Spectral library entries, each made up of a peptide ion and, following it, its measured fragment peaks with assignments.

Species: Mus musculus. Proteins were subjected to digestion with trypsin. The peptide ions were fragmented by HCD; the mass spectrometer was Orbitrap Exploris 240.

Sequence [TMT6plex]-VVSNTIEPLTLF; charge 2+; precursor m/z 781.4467
BEGIN PEAKS
120.079, 8% [imm F]
132.172, 4%
183.146, 21% [int(PL-28)]
187.141, 24% [int(TI-28)]
189.361, 4%
197.125, 9% [int(TI-18)]
209.089, 8%
211.141, 25% [int(PL)]
215.136, 23% [int(TI)]
228.107, 18%
230.167, 12% [cleaved tag]
294.177, 40% [int(PLT-18)]
301.240, 7% [a1]
312.187, 19% [int(PLT)]
329.233, 14% [b1]
356.708, 10%
379.263, 6%
428.301, 13% [b2]
515.332, 8% [b3]
575.362, 4%
585.381, 4%
590.269, 4%
629.373, 34% [b4]
685.859, 5%
686.391, 5%
702.422, 19% [a5]
712.406, 21% [b5-18]
730.362, 6%
730.417, 100% [b5]
799.473, 6%
815.506, 11% [a6]
825.491, 9% [b6-18]
843.501, 44% [b6]
863.097, 4%
897.793, 5%
944.547, 14% [a7]
955.512, 4% [b7-17]
972.539, 91% [b7]
1297.698, 4%
1489.401, 4%
END PEAKS
Match confidence: confident, 99%